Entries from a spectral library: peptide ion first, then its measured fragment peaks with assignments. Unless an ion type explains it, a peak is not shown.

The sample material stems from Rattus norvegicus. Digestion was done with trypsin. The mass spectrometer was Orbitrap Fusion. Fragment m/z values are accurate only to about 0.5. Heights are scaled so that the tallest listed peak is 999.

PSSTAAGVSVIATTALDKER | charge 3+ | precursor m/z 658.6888
157.12 679 a2+
175.16 543 y1+
185.21 756 b2+
244.21 378 a3+
254.10 210 b3-H2O+
355.20 186 b4-H2O+
432.35 734 y3+
502.90 187 y9++
515.25 225 b6+
547.38 205 y4+
572.28 258 b7+
731.50 231 y6+
832.59 353 y7+
933.53 626 y8+
934.51 252 y8+ isotope
986.60 172 y9-H2O+
987.53 231 y9-NH3+
1004.60 999 y9+
1005.58 539 y9+ isotope
1117.70 373 y10+
1303.74 216 y12+
Match confidence: 99%